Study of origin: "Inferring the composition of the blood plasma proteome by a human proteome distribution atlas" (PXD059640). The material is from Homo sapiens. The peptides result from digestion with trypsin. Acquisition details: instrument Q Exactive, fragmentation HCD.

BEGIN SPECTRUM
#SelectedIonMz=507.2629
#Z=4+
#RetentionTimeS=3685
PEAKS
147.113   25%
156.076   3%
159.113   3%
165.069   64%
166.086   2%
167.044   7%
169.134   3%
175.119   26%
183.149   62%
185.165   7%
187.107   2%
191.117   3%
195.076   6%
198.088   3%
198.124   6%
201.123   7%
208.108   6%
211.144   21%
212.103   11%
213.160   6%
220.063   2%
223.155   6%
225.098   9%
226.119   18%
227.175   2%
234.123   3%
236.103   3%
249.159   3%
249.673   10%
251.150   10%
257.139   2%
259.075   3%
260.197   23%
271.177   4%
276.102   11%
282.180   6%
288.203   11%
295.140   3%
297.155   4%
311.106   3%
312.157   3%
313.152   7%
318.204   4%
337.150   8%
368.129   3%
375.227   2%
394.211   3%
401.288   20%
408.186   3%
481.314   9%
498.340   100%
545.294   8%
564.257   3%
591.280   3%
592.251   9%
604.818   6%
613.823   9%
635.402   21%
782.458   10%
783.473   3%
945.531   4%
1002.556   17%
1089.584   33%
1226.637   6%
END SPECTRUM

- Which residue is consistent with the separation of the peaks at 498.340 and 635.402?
  The spacing comes out at 137.062. That corresponds to histidine (H), residue mass 137.059.

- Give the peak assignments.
  159.113  internal SV-CO
175.119  y1
183.149  internal PL-CO
185.165  internal VL-CO
187.107  internal SV
198.124  internal QP-CO
211.144  internal PL
212.103  b2-CH4SO
213.160  internal VL
223.155  internal LH-CO
225.098  internal HS
226.119  internal QP
227.175  internal LL
249.673  y4²⁺
251.150  internal LH
259.075  b2-NH3
271.177  y2-NH3
276.102  b2
288.203  y2
295.140  internal PQS-H2O
313.152  internal PQS
318.204  y5²⁺
401.288  y3
481.314  y4-NH3
498.340  y4
545.294  y9²⁺
604.818  y10-H2O²⁺
613.823  y10²⁺
635.402  y5
782.458  y6
945.531  y7
1002.556  y8
1089.584  y9
1226.637  y10

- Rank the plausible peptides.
  M[Oxidation]QPQSVLHSGYFHPLLR
Probability: 0.99

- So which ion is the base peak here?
  m/z 498.340 is assigned as y4, that is, the last 4 residues (PLLR), charge 1+.

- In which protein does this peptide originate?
  Delta-aminolevulinic acid dehydratase (ALAD, P13716), residues 1 to 17.